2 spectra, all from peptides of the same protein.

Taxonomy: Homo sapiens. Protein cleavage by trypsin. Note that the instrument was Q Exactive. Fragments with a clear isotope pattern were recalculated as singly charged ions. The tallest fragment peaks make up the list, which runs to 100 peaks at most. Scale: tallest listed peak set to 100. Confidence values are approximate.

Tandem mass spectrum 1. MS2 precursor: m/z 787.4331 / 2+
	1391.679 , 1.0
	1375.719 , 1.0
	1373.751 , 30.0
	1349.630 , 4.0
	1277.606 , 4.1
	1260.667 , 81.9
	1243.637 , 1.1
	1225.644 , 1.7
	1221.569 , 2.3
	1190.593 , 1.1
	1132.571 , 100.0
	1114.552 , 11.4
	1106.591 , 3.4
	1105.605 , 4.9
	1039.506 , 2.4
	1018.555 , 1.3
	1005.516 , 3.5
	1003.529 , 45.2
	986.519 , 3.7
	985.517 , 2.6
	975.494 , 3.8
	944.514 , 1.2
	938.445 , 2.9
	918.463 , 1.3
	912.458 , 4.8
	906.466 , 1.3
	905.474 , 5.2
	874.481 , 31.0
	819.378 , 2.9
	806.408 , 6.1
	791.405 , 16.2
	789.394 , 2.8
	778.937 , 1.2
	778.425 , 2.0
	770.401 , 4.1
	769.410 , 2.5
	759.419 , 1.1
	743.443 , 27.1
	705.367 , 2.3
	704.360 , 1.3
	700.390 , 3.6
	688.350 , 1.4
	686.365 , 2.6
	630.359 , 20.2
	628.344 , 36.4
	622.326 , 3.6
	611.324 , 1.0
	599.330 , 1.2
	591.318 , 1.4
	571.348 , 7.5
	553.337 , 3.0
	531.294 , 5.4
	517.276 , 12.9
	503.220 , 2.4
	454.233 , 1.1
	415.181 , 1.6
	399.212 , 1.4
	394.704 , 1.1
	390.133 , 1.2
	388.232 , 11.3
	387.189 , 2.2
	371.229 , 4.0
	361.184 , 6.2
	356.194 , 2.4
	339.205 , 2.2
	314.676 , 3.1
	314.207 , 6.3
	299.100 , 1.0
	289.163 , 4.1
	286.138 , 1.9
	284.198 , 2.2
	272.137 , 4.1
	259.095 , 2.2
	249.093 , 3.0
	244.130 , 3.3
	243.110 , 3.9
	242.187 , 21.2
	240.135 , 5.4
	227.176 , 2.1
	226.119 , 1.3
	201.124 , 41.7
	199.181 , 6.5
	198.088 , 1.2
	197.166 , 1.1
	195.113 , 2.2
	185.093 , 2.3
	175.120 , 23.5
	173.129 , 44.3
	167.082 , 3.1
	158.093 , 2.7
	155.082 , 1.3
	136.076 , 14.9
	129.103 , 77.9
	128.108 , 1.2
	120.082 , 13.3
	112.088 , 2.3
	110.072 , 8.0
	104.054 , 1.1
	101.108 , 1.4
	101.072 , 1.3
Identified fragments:
* 101.108 = Imm-K
* 104.054 = Imm-M
* 112.088 = Imm-R-NH3
* 158.093 = y1-NH3
* 173.129 = a2
* 175.120 = y1
* 199.181 = II-CO internal
* 201.124 = b2
* 227.176 = II internal
* 242.187 = IK internal
* 259.095 = EE internal
* 272.137 = y2-NH3
* 289.163 = y2
* 314.207 = b3
* 371.229 = IKE internal
* 387.189 = KEE internal
* 388.232 = y3
* 390.133 = EEM internal
* 503.220 = EEML internal
* 517.276 = y4
* 553.337 = b5-H2O
* 571.348 = b5
* 622.326 = y10-NH3++
* 630.359 = y5
* 700.390 = b6
* 743.443 = y6
* 874.481 = y7
* 944.514 = b8
* 985.517 = y8-H2O
* 1003.529 = y8
* 1114.552 = y9-H2O
* 1132.571 = y9
* 1243.637 = y10-NH3
* 1260.667 = y10
* 1373.751 = y11
Putative IDs: {"SIIKEEMLLEVNR": "99%"}

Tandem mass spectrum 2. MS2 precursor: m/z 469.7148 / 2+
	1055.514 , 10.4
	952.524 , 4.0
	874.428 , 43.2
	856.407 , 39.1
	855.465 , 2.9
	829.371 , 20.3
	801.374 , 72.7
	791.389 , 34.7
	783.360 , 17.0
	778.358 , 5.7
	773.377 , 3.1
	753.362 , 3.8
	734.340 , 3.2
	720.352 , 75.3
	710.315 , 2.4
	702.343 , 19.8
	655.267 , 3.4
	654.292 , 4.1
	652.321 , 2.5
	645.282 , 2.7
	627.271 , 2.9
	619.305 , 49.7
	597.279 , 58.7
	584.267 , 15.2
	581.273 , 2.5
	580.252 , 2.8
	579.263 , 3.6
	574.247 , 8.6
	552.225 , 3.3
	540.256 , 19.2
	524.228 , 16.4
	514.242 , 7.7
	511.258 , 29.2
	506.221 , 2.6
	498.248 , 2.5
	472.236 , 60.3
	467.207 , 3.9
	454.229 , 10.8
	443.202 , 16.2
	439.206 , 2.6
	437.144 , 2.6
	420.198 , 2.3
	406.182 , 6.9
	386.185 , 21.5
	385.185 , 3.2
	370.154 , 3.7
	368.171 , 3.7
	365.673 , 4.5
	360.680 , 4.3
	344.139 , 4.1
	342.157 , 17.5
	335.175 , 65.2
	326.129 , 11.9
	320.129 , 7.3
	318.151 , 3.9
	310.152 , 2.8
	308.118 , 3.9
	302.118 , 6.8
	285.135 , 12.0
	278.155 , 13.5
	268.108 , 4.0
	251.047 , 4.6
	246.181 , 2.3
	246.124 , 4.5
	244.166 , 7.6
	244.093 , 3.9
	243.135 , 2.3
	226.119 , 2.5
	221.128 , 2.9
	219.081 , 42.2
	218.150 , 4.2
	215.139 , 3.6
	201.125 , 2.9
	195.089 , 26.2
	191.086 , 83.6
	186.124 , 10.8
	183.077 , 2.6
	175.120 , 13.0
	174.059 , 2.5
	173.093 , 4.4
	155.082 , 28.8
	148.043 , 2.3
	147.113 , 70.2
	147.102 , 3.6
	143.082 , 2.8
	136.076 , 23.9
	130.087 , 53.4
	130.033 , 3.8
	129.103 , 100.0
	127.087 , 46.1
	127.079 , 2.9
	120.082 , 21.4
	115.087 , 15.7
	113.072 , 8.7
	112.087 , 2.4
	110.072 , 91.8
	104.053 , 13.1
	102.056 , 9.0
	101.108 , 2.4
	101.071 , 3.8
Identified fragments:
* 101.108 = Imm-K
* 104.053 = Imm-M
* 110.072 = Imm-H
* 120.082 = Imm-F
* 129.103 = y1-H2O
* 130.087 = y1-NH3
* 147.113 = y1
* 155.082 = b2-CH4SO
* 173.093 = AT internal
* 191.086 = a2
* 195.089 = HG internal
* 219.081 = b2
* 278.155 = y2
* 285.135 = FH internal
* 302.118 = b3-H2O
* 310.152 = y5++
* 318.151 = y3-NH3
* 320.129 = b3
* 326.129 = HGM internal
* 335.175 = y3
* 342.157 = FHG internal
* 360.680 = y6++
* 368.171 = TFH-H2O internal
* 386.185 = TFH internal
* 443.202 = TFHG internal
* 472.236 = y4
* 540.256 = b5-CH4SO
* 597.279 = b6-CH4SO
* 619.305 = y5
* 702.343 = y6-H2O
* 720.352 = y6
* 773.377 = y7-H2O
* 791.389 = y7
Putative IDs: {"M[+15.9949]ATFHGMK": "99%"}

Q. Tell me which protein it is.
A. Choline kinase alpha (CHKA, P35790).

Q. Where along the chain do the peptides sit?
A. MATFHGMK (232-239), SIIKEEMLLEVNR (399-411).

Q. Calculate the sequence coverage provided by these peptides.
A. Covered: 21 of 457 residues = 5%.